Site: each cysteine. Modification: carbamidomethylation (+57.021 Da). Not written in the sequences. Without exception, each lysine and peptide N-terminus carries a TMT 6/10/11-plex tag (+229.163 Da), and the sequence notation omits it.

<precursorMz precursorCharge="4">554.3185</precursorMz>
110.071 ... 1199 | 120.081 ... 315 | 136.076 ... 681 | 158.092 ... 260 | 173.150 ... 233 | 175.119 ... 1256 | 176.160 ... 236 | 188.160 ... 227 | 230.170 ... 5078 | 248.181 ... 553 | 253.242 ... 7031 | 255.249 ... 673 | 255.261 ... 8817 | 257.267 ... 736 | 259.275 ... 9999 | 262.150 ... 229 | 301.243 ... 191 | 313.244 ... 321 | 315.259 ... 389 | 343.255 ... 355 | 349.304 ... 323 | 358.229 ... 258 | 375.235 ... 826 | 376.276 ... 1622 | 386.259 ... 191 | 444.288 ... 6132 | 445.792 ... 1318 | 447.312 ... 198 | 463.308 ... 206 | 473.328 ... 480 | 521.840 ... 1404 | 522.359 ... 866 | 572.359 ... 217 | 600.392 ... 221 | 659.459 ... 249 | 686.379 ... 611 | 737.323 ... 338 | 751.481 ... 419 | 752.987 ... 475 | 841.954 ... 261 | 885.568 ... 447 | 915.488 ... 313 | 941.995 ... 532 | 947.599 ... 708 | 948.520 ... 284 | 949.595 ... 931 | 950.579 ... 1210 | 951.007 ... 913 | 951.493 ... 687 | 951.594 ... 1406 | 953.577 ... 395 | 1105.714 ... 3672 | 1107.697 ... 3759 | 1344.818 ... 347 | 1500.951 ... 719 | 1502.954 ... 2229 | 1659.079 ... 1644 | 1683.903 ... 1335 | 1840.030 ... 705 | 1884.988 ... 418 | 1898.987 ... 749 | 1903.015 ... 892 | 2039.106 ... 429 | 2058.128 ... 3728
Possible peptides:
#1 GKLFSKESCDISR - probable
Mods: only the fixed ones | Molecular formula: C88[13C]12H167N22[15N]3O28S | Calculated mass: 2213.2447 Da | Precursor error: +0.1 ppm | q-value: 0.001 | Order taken from the database: G1-E7, S8-D10
Peak annotations: imm F 120.081; y1-NH3 158.092; y1 175.119; whole tag 230.170; y2 262.150; y3 375.235; b4-NH3^2 444.288; y6 737.323; b10 1840.030

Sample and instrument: The sample was taken from Mytilus galloprovincialis. Sample conditions: run type: fraction series; material: gills; mixed conditions: control, solvent control (acetone) and TDCPP 10 µg/L at 7 and 28 days; extract: high pH reversed-phase peptide fraction; fraction: fraction 7. The protease used was trypsin. Analysis was carried out on LTQ Orbitrap Elite.